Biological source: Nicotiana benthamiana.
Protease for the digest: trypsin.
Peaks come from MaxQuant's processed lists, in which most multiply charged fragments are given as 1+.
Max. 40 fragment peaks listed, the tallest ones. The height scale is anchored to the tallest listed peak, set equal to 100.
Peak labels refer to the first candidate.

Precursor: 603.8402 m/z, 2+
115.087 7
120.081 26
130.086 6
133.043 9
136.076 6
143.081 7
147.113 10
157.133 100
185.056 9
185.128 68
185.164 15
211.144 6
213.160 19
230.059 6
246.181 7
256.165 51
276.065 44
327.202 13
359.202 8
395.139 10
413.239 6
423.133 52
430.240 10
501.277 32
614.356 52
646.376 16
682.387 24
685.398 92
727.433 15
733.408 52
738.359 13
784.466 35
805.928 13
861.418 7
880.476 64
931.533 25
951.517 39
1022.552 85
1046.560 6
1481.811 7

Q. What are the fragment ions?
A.
157.133 a2+
1022.552 y10+
185.128 b2+
880.476 y8+
733.408 y7+
256.165 b3+
951.517 y9+
120.081 imm. F
213.160 int(IV)
646.376 y6+
185.164 int(IV-CO)
327.202 b4+
147.113 y1+
246.181 y2+
115.087 int(AA-CO)
143.081 int(AA)
130.086 y1-NH3+

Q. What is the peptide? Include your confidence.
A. AIAAFSGETIVK
Certainty: 99%

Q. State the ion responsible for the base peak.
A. That's a2+ at m/z 157.133, in other words the first 2 residues (AI), charge 1+, minus CO.

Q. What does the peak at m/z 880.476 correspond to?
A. m/z 880.476 is due to y8+, that is, the last 8 residues (FSGETIVK), charge 1+.

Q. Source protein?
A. Protein RCC2 homolog (LOC104244930, A0A1U7YIU9, Nicotiana sylvestris), residues 219 to 230; number of other genes with the same peptide: 2.

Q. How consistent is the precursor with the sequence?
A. Theory gives m/z 603.8401; the error is then +0.2 ppm.